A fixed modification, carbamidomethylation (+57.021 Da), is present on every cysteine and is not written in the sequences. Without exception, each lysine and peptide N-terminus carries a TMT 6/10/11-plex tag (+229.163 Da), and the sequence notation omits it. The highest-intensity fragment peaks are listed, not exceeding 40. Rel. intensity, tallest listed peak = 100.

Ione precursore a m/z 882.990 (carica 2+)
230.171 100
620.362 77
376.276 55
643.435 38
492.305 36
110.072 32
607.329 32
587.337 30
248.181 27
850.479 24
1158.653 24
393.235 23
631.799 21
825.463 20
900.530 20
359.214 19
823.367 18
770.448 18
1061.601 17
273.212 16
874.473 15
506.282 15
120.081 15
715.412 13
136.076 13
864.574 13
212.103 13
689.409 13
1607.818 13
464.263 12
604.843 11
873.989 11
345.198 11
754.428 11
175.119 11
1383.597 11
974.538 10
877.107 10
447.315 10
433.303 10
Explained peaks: [(120.081, "imm. F"), (230.171, "tag ion"), (359.214, "b1"), (376.276, "y1"), (506.282, "b2"), (607.329, "b3"), (873.989, "parent-H2O++"), (874.473, "parent-NH3++"), (1061.601, "y8"), (1158.653, "y9")]
Hits:
1. EFTPS(-18.01)AQAAFQK 35%
2. other 65%
Neutral mass: 1763.965 Da

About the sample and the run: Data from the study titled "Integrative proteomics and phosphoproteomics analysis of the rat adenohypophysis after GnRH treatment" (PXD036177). Sample from Rattus norvegicus. Conditions of this sample: material: adenohypophysis; multiplexed conditions: negative control and GnRH (gonadorelin) treated. Enzyme used for proteolysis: trypsin. MS instrument: Q Exactive HF | fragmentation: HCD.